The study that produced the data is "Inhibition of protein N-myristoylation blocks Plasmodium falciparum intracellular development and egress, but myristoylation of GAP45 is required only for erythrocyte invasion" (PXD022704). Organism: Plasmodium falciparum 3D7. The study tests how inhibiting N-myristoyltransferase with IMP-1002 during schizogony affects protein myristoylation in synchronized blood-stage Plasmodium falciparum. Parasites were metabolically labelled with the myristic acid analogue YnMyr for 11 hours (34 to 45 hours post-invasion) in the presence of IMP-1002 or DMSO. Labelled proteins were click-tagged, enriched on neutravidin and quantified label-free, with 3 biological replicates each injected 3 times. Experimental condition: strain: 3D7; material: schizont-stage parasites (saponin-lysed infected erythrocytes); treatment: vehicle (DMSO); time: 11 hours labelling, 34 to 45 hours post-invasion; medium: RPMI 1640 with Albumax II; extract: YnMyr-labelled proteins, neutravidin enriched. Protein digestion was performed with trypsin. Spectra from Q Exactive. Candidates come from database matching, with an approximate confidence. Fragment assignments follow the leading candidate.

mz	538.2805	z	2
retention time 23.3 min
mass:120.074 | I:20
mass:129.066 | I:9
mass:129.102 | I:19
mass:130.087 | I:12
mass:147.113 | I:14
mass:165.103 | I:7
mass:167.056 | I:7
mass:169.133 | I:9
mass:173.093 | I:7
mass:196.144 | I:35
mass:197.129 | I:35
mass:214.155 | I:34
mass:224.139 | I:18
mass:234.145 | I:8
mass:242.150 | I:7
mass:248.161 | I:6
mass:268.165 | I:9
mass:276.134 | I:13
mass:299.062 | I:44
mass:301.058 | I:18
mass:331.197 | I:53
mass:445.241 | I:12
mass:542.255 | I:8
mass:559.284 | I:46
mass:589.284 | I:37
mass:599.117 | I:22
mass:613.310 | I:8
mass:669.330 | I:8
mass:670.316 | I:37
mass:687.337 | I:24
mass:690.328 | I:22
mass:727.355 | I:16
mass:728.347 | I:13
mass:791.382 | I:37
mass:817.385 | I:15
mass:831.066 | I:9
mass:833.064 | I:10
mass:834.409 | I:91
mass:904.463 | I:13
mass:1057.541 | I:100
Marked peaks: 147.113 (y_1), 234.145 (y_2), 331.197 (y_3), 445.241 (y_4), 559.284 (y_5), 687.337 (y_6), 834.409 (y_7), 242.150 (b_2), 129.102 (y_1-H2O), 130.087 (y_1-NH3), 542.255 (y_5-NH3), 669.330 (y_6-H2O), 670.316 (y_6-NH3), 817.385 (y_7-NH3), 224.139 (b_2-H2O), 613.310 (b_5-H2O), 727.355 (b_6-H2O), 214.155 (a_2), 276.134 (int. FQ)
Peptide call: QIFQNNPSK, probability 99%
Modified residues: none
Molecular formula: C47H74N14O15
Monoisotopic mass: 1074.5458 Da
Mass error: +0.6 ppm
Share of listed intensity explained: 49%
Cleavages seen: 7 of 8
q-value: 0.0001
Source protein: Heat shock protein 70 (PF3D7_1134000, Q8II24)
Organism: Plasmodium falciparum
Neutral mass: 1074.546 Da
Stretches of unproven order: Q1-I2